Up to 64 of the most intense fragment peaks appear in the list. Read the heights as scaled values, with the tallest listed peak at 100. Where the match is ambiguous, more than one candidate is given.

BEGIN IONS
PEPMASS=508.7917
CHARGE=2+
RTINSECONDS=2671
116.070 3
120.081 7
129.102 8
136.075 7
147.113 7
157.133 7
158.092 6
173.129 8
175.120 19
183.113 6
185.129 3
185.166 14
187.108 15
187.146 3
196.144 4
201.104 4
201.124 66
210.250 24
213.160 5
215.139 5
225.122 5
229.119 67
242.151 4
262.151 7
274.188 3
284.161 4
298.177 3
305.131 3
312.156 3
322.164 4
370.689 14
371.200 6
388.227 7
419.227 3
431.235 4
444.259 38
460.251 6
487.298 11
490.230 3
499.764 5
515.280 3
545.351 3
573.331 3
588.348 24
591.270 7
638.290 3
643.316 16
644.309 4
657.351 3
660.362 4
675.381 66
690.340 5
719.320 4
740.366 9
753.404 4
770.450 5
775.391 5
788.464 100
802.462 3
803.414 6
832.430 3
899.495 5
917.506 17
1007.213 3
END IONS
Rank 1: VELSTVNVR
Confidence: very high, 99%
Modified residues: none
Formula: C43H77N13O15
Precursor error: +2.6 ppm
Matched intensity: 55%
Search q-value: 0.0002
Protein: Small ribosomal subunit protein mS31 (MRPS31, Q92665)
Order taken from the database: none
Labelled peaks: 788.464 [y7]; 229.119 [b2]; 201.124 [a2]; 675.381 [y6]; 588.348 [y5]; 175.120 [y1]; 917.506 [y8]; 487.298 [y4]; 388.227 [y3]; 158.092 [y1-NH3]; 371.200 [y3-NH3]; 770.450 [y7-H2O]; 899.495 [y8-H2O]; 274.188 [y2]

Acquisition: Sample: Homo sapiens. The peptides come from proteins digested with trypsin. Precursors were fragmented using HCD; instrument: LTQ Orbitrap.